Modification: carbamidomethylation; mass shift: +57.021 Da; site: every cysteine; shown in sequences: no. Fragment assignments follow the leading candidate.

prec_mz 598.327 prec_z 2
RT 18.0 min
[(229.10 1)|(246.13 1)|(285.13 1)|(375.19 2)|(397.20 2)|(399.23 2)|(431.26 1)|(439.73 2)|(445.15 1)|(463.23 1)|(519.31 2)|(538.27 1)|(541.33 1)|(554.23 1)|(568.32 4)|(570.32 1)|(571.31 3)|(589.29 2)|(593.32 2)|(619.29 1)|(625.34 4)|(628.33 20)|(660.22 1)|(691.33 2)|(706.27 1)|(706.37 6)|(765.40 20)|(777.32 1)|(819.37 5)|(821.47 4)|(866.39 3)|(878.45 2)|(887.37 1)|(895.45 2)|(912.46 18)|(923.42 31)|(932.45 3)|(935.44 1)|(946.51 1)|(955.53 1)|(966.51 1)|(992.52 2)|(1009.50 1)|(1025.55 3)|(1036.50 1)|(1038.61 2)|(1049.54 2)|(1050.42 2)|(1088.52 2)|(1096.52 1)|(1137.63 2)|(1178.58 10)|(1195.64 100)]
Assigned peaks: {"375.19": "y4", "571.31": "y6", "628.33": "y7", "765.40": "y8", "912.46": "y9", "1025.55": "y10", "431.26": "b4", "568.32": "b5", "625.34": "b6", "821.47": "b8", "992.52": "b10", "1049.54": "b11", "895.45": "y9-NH3", "1195.64": "parent"}
Proposed sequence: GLIFHGPVGNGK (confidence 0.99)
Modifications: none | Molecular formula: C55H86N16O14 | Matched intensity: 63% | Backbone bonds with an ion: 8 of 11 | Source protein: ATPase AAA-type core domain-containing protein (PDIGIT_LOCUS15033, A0A9W4UWV2) | Position in protein: 231-242 | Taxon: Periconia digitata | Order not fixed by the main ion series: G1-L2, P7-V8, G9-N10
Likely interfering peptide: VYIEADEEVK/2 at m/z 597.79, with y5 619.29, b6 691.33, y7 819.37, y8 932.45

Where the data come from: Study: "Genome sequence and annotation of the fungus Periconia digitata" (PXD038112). The sample was obtained from Periconia digitata. The sample: strain: Y3 (CNCM I-4278); material: mycelium. Digestion: trypsin. The peptides were measured on timsTOF Pro.